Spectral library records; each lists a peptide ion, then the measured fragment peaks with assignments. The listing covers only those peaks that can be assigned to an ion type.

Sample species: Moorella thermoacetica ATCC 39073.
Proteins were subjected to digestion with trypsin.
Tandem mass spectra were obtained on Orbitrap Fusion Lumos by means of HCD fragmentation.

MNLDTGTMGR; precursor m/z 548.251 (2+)
[
737.325,"999" [y7]
622.298,"880" [y6]
850.409,"738" [y8]
246.091,"697" [b2]
521.252,"465" [y5]
175.119,"382" [y1]
964.455,"330" [y9]
229.064,"185" [b2-NH3]
719.317,"127" [y7-H2O]
]
Match confidence: near certain, 99%

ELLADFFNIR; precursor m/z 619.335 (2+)
[
882.448,"999" [y7]
811.411,"795" [y6]
215.139,"627" [a2]
696.384,"624" [y5]
995.532,"612" [y8]
243.134,"390" [b2]
549.315,"223" [y4]
338.208,"176" [b3-H2O]
175.119,"171" [y1]
402.247,"91" [y3]
225.124,"91" [b2-H2O]
300.156,"90" [int LAD]
157.134,"84" [int LA-CO]
120.081,"74" [immonium F]
356.219,"63" [b3]
185.129,"62" [int LA]
288.203,"42" [y2]
]
Match confidence: near certain, 99%

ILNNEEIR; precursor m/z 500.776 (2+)
[
774.374,"999" [y6]
199.181,"400" [a2]
887.458,"383" [y7]
660.331,"203" [y5]
757.347,"189" [y6-NH3]
175.119,"115" [y1]
227.175,"106" [b2]
288.203,"102" [y2]
870.432,"78" [y7-NH3]
546.288,"72" [y4]
417.246,"70" [y3]
643.306,"32" [y5-NH3]
228.134,"31" [int LN]
487.180,"27" [int NNEE]
229.093,"19" [int NN]
271.176,"16" [y2-NH3]
444.232,"14" [y7++]
]
Match confidence: near certain, 99%

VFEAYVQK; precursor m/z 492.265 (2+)
[
219.150,"999" [a2]
120.081,"993" [immonium F]
737.384,"885" [y6]
129.103,"646" [y1-H2O]
884.453,"510" [y7]
608.342,"419" [y5]
147.113,"408" [y1]
258.145,"321" [y2-NH3]
374.241,"304" [y3]
275.172,"283" [y2]
136.076,"278" [immonium Y]
130.087,"266" [y1-NH3]
247.144,"247" [b2]
364.151,"246" [int EAY]
537.305,"215" [y4]
]
Match confidence: near certain, 99%